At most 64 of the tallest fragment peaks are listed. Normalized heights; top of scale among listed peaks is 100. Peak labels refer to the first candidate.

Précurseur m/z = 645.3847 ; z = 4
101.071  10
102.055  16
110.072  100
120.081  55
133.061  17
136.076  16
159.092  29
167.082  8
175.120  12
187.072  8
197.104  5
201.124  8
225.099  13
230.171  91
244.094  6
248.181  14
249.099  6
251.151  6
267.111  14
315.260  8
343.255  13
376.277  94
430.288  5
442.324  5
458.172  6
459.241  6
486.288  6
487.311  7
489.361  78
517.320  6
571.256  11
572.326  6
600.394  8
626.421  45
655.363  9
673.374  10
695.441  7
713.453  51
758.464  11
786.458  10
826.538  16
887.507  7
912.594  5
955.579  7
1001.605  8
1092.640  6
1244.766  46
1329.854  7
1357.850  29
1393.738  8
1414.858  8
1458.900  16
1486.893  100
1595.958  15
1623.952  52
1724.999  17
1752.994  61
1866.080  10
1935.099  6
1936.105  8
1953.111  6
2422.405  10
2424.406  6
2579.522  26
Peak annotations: 101.071 immonium Q, 102.055 immonium E, 110.072 immonium H, 197.104 internal SH-CO, 201.124 internal IS, 225.099 internal SH, 230.171 tag ion, 249.099 internal EH-H2O, 251.151 internal HL, 267.111 internal EH, 315.260 a1, 343.255 b1, 376.277 y1, 430.288 b2, 487.311 internal EK(tmt), 489.361 y2, 517.320 b3, 600.394 internal IEK(tmt), 626.421 y3, 695.441 y4-H2O, 713.453 y4, 758.464 b5, 826.538 y5, 887.507 b6, 955.579 y6, 1092.640 y7, 1244.766 b7, 1329.854 a8, 1357.850 b8, 1458.900 a9, 1486.893 b9, 1595.958 a10, 1623.952 b10, 1724.999 a11, 1752.994 b11, 1866.080 b12, 1935.099 b13-H2O, 1936.105 b13-H2O isotope, 1953.111 b13
Peptide: (tmt)-LSSQIEK(tmt)LEHEISHLK(tmt), 0.99
Mods: a TMT 6/10/11-plex tag on the N-terminus, a TMT 6/10/11-plex tag on K7 and a TMT 6/10/11-plex tag on K16
Mass error: -0.1 ppm
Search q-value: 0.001
Protein: Nucleoprotein TPR (TPR, P12270)
Species: Homo sapiens
Measured neutral mass: 2577.510 Da
Order not shown by the fragments: Q4-I5

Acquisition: Source species: Homo sapiens. Sample details: strain: iPSC line with NKX2-1 GFP and SFTPC tdTomato reporters; material: iPSC-derived alveolar epithelial type 2 cells; genotype: doxycycline-inducible KRAS G12D in AAVS1; extract: whole proteome; tmt mix: doxycycline vs vehicle. Protein cleavage by trypsin. What were the spectra measured on? Q Exactive HF-X. The peak lists were processed by MaxQuant, which moves fragments of known charge to their 1+ m/z.